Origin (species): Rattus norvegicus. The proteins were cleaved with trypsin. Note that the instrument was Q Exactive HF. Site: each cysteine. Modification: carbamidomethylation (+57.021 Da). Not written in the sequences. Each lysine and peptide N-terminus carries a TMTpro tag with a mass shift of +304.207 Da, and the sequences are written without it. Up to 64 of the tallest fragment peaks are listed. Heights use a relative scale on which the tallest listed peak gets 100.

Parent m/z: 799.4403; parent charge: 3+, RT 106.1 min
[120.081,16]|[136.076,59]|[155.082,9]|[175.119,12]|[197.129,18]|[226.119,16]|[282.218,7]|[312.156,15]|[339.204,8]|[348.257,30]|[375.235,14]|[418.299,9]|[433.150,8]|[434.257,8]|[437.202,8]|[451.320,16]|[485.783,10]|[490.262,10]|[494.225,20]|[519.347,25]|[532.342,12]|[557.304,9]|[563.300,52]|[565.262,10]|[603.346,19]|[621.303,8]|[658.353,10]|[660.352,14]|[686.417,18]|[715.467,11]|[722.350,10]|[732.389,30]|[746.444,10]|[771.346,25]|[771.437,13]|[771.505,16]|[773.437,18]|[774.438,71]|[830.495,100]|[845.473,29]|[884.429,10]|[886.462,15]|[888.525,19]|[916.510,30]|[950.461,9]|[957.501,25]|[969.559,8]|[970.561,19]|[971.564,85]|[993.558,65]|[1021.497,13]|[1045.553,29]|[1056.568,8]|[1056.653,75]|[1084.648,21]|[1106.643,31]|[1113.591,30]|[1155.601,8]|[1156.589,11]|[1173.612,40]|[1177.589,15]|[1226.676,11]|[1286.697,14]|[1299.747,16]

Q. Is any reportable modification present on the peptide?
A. Yes (oxidation on M18).

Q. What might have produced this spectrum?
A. ITPVDYLLGVADLTGELM(ox)R
Est. probability: 0.99

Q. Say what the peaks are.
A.
* 136.08 = Imm-Y
* 175.12 = y1
* 312.16 = internal-PVD
* 418.30 = b1
* 519.35 = b2
* 557.30 = y5-CH4SO
* 621.30 = y5
* 658.35 = y6-CH4SO
* 715.47 = b4
* 722.35 = y6
* 771.44 = y7-CH4SO
* 830.50 = b5
* 886.46 = y8-CH4SO
* 950.46 = y8
* 957.50 = y9-CH4SO
* 993.56 = b6
* 1021.50 = y9
* 1056.57 = y10-CH4SO
* 1106.64 = b7
* 1113.59 = y11-CH4SO
* 1177.59 = y11
* 1226.68 = y12-CH4SO

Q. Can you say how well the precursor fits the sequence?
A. Calculated m/z 799.4404 implies an error of -0.1 ppm.

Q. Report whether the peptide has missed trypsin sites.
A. There are none.

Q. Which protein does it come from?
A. Translin-associated protein X (Tsnax, Q9JHB5), residues 182 to 200.

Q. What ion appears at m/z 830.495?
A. m/z 830.495 is labelled b5, which refers to the first 5 residues (ITPVD), charge 1+.